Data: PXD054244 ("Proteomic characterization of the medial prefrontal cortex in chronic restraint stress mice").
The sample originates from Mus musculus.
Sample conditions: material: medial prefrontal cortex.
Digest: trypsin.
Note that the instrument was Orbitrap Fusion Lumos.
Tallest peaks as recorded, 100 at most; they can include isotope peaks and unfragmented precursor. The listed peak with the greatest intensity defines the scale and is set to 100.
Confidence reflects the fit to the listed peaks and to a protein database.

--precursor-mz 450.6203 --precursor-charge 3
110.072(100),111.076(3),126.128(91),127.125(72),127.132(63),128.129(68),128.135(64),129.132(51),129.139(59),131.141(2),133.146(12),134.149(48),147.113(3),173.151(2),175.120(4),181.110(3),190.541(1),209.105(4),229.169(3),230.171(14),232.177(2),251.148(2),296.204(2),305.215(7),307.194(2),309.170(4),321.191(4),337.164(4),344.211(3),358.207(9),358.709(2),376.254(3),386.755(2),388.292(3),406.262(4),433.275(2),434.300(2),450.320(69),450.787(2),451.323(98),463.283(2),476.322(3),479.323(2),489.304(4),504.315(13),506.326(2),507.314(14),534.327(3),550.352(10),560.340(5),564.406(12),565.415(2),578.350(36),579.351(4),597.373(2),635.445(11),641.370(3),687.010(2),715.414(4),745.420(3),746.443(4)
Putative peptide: [TMTpro]-TTAHALK[TMTpro] [95%]
Mods: a TMTpro tag on the N-terminus and a TMTpro tag on K7
Formula: C48[13C]14H106N12[15N]4O16
Calculated monoisotopic mass: 1348.8324 Da
Precursor mass error: +4.9 ppm
Explained intensity: 75%
Bonds covered: 5 of 6
From protein: La-related protein 6 (Larp6, Q8BN59)
Neutral mass: 1348.839 Da
Order taken from the database: L6-K7
Annotation: 110.072 imm H, 111.076 imm H isotope, 126.128 reporter ion, 127.125 reporter ion, 127.132 reporter ion, 128.129 reporter ion, 128.135 reporter ion, 129.132 reporter ion, 129.139 reporter ion, 131.141 reporter ion, 133.146 reporter ion, 134.149 reporter ion, 181.110 int AH-CO, 209.105 int AH, 305.215 cleaved tag, 358.207 b4^2, 358.709 b4^2 isotope, 386.755 y4^2, 406.262 b1, 434.300 y1-NH3, 479.323 a2, 489.304 b2-H2O, 507.314 b2, 550.352 a3, 560.340 b3-H2O, 564.406 y2, 565.415 y2 isotope, 578.350 b3, 579.351 b3 isotope, 635.445 y3, 715.414 b4